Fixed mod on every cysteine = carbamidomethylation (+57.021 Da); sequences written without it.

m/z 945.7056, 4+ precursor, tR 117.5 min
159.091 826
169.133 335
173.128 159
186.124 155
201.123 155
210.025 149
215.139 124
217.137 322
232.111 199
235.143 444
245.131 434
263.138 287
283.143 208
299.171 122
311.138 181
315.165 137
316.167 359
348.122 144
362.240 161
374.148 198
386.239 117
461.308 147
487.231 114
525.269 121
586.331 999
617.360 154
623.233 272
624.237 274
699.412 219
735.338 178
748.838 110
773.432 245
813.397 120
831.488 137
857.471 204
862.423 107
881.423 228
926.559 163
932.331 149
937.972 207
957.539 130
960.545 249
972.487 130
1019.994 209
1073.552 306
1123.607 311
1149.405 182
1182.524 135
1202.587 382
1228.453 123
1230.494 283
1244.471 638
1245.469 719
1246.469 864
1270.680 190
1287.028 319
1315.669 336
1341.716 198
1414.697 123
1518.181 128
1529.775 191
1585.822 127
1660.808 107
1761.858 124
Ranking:
#1 LSNVNQMEHGETGVVFYLTMDVLETDCHVVSKK 90%
Mods: only the fixed ones
Elemental formula: C163H259N43O54S3
Monoisotopic mass: 3778.8005 Da
Precursor error: -1.9 ppm
Explained intensity: 19%
Bonds covered: 14 of 32
Protein match: Fetuin B (fetub, A0A1S3KK24)
Protein positions: 60-92
Neutral mass: 3778.793 Da
Ion assignments: y3+ = 362.24; y4+ = 461.31; y7+ = 857.47; y8+ = 972.49; y9+ = 1073.55; y10+ = 1202.59; y11+ = 1315.67; y13+ = 1529.78; y14+ = 1660.81; y15+ = 1761.86; y15++ = 881.42; y16++ = 937.97; b2+ = 201.12; b3+ = 315.17; b14++ = 748.84; a2+ = 173.13

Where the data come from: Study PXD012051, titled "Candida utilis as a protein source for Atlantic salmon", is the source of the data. In terms of species, the sample is from Salmo salar. Conditions of this sample: material: blood plasma. Digestion of the proteins employed trypsin. For these measurements the instrument was Q Exactive.